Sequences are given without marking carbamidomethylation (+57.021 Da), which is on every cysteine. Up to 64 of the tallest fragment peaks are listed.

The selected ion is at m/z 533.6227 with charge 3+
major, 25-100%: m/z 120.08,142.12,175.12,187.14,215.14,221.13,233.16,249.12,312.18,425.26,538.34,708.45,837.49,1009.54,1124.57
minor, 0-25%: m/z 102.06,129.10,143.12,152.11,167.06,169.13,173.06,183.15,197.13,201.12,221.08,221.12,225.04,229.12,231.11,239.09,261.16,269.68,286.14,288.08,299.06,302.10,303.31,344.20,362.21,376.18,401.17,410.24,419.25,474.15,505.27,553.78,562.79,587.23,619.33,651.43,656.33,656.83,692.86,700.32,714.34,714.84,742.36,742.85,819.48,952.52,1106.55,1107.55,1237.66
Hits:
1. ITFIDGDEGILLHR, probability 0.99
PTMs: none
Chemical formula: C72H115N19O22
Error: -0.1 ppm
Intensity explained: 85%
Cleavages seen: 12 of 13
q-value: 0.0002
Species: Stylophora pistillata
Order taken from the database: I1-T2
Matched peaks:
| m/z | ion |
|---|---|
| 1124.57 | y(10) |
| 120.08 | imm F |
| 233.16 | internal FI-CO |
| 538.34 | y(4) |
| 187.14 | a(2) |
| 221.13 | internal TF-CO |
| 215.14 | b(2) |
| 708.45 | y(6) |
| 175.12 | y(1) |
| 425.26 | y(3) |
| 312.18 | y(2) |
| 1009.54 | y(9) |
| 249.12 | internal TF |
| 837.49 | y(7) |
| 562.79 | y(10)++ |
| 619.33 | y(11)++ |
| 197.13 | b(2)-H2O |
| 344.20 | b(3)-H2O |
| 261.16 | internal FI |
| 505.27 | y(9)++ |
| 288.08 | internal DGD |
| 1237.66 | y(11) |
| 651.43 | y(5) |
| 692.86 | y(12)++ |
| 376.18 | internal FID |
| 410.24 | y(7)-H2O++ |
| 401.17 | internal IDGD |
| 231.11 | internal TF-H2O |
| 952.52 | y(8) |
| 229.12 | internal ID |
| 1107.55 | y(10)-NH3 |
| 553.78 | y(10)-H2O++ |
| 173.06 | internal DG |
| 201.12 | internal ID-CO |
| 1106.55 | y(10)-H2O |
| 819.48 | y(7)-H2O |
| 102.06 | imm E |
| 302.10 | internal GDE |
| 362.21 | b(3) |
| 286.14 | internal IDG |
| 269.68 | y(4)++ |
| 419.25 | y(7)++ |

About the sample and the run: Enzyme used for proteolysis: trypsin. For these measurements the instrument was Q Exactive HF.